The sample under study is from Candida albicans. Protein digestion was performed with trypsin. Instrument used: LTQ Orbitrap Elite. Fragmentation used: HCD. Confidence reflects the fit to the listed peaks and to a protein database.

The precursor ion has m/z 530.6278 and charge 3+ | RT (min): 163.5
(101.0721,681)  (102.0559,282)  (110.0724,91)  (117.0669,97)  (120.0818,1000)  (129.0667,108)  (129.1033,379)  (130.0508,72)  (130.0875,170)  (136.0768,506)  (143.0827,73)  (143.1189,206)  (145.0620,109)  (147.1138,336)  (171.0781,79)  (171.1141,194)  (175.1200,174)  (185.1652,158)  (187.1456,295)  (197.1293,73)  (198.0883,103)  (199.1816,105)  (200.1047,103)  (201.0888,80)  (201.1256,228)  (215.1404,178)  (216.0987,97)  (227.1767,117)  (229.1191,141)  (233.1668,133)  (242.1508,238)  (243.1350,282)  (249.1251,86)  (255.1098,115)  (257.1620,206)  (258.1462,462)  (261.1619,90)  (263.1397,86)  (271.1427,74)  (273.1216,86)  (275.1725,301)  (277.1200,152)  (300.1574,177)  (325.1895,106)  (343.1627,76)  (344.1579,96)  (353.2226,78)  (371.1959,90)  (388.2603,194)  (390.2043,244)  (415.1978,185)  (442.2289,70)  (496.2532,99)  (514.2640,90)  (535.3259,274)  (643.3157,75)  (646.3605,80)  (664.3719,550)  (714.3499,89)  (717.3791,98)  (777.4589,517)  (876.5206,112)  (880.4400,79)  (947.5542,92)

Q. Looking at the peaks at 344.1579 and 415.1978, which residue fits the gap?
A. The interval measures 71.0399 and matches alanine (A), residue mass 71.0371.

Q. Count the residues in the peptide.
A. 15 residues in total.

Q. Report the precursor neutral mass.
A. From (m/z − 1.00728) × 3 we get 1588.862 Da.

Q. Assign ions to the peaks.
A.
y1	147.11
y2	275.17
y3	388.26
y4	535.33
y5	664.37
y6	777.46
y7	876.52
y8	947.55
b2	145.06
b3	273.12
b4	344.16
b5	415.20
b6	514.26
b7	643.32
b8	714.35
y1-H2O	129.10
y1-NH3	130.09
y2-H2O	257.16
y2-NH3	258.15
y5-H2O	646.36
b3-H2O	255.11
b6-H2O	496.25
a2	117.07
int AA	143.08
int AV-CO	143.12
int AV	171.11
int SQ-H2O	198.09
int QA	200.10
int EA	201.09
int VE-CO	201.13
int IE-CO	215.14
int SQ	216.10
int VE	229.12
int FL-CO	233.17
int LQ	242.15
int IE	243.14
int EF-CO	249.13
int FL	261.16
int QAA	271.14
int EF	277.12
int AVE	300.16
int AAVE	371.20
int IEF	390.20
Imm-Q	101.07
Imm-E	102.06
Imm-F	120.08

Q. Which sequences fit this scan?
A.
  GSQAAVEAVIEFLQK [very high, 99%]

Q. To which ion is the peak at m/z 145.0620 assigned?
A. The ion b2 gives the peak at m/z 145.0620; it corresponds to the first 2 residues (GS), charge 1+.